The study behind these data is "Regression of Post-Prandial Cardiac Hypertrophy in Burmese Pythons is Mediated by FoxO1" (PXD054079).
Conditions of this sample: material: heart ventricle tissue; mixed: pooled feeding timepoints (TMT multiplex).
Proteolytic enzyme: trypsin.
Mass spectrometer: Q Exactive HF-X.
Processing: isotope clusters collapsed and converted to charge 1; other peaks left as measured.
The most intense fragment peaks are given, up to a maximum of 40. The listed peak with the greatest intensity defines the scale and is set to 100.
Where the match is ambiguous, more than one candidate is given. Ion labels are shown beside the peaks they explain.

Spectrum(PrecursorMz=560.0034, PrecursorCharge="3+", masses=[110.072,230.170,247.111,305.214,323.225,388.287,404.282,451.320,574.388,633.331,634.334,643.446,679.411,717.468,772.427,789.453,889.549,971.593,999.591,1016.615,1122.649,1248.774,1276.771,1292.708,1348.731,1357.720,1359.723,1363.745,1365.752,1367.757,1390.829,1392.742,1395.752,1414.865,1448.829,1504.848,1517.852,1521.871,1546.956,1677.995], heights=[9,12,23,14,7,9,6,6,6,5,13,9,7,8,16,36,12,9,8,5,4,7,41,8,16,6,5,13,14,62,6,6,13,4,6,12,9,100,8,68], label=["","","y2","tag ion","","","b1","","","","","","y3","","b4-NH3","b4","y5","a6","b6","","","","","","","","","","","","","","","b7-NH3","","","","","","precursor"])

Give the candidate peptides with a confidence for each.
[TMTpro]-VNRDPIK[TMTpro]PM (almost certain)

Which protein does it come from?
Titin (TTN, A0A9F5I8Y1), residues 15661 to 15669.

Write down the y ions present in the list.
y2, y3 and y5.

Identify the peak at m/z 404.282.
mz=404.282; ion=b1; description=the first residue (V), charge 1+